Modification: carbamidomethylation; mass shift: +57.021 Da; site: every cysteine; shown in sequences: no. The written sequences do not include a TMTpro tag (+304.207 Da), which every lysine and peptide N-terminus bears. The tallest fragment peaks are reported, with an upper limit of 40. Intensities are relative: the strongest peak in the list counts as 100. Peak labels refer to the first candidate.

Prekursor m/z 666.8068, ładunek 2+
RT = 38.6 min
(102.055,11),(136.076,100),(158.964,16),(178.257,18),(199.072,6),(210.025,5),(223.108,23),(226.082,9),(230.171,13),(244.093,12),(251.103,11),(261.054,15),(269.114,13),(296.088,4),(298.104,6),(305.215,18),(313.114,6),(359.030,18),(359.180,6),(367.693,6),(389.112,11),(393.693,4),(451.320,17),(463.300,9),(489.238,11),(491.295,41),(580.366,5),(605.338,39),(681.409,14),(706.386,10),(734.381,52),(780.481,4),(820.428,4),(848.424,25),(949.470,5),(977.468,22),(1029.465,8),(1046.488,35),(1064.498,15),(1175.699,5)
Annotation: 269.114 (y_2 +YS), 491.295 (b_1 +W), 605.338 (b_2 +N), 734.381 (b_3 +E), 848.424 (b_4 +N), 977.468 (b_5 +E), 1064.498 (b_6 +S), 251.103 (y_2-18), 1046.488 (b_6-18), 463.300 (a_1), 706.386 (a_3), 820.428 (a_4), 949.470 (a_5), 226.082 (internal NE-18), 244.093 (internal NE), 102.055 (immonium E), 136.076 (immonium Y), 305.215 (intact tag)
Peptide: WNENESYS [0.99]
Modified residues: only the fixed ones | Formula: C52[13C]7H82N12[15N]2O21 | Monoisotopic mass: 1331.5955 Da | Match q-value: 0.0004 | Taxon: Mus musculus | Observed mass: 1331.599 Da

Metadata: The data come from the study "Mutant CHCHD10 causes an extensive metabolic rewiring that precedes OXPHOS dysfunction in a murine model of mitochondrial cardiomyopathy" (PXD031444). The specimen is from Mus musculus. The sample: material: heart. Digestion: trypsin. How were the spectra acquired? On Orbitrap Fusion Lumos, using HCD.